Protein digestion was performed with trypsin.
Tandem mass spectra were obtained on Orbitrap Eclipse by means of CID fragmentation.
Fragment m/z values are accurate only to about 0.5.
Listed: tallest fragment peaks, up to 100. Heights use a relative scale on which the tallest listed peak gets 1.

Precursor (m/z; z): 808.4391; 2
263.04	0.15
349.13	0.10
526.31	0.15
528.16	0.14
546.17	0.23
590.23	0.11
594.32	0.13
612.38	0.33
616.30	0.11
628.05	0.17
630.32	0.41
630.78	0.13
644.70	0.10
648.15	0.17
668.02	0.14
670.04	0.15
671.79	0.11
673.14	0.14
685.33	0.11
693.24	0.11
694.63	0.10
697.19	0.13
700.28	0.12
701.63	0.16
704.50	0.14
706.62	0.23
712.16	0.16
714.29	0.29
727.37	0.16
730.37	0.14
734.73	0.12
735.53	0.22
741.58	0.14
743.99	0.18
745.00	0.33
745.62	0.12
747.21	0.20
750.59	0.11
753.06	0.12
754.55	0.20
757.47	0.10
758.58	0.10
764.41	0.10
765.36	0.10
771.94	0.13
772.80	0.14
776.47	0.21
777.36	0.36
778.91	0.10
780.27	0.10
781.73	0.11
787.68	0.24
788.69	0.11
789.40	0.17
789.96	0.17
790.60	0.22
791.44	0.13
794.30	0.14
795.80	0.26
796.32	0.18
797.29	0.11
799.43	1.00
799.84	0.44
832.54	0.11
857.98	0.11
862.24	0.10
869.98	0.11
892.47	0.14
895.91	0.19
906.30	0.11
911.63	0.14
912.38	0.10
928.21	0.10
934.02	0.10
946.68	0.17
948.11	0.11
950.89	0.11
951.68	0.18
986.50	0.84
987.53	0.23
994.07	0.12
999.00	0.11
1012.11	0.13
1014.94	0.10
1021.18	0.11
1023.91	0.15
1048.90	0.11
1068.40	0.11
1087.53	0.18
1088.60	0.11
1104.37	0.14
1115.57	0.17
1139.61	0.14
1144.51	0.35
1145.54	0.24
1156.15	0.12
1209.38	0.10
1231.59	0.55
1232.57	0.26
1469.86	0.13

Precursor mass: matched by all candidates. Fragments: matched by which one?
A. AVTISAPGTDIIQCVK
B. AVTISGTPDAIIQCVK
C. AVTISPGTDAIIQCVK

Option B, AVTISGTPDAIIQCVK.

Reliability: 0.99
Peak annotations: 349.13 [y3], 590.23 [y5], 612.38 [b7-H2O], 616.30 [y12^2], 630.32 [b7], 685.33 [y6-H2O], 727.37 [b8], 799.43 [precursor-H2O^2], 986.50 [y9], 987.53 [y9 isotope], 1087.53 [y10], 1088.60 [y10 isotope], 1139.61 [b12], 1144.51 [y11], 1145.54 [y11 isotope], 1231.59 [y12], 1232.57 [y12 isotope]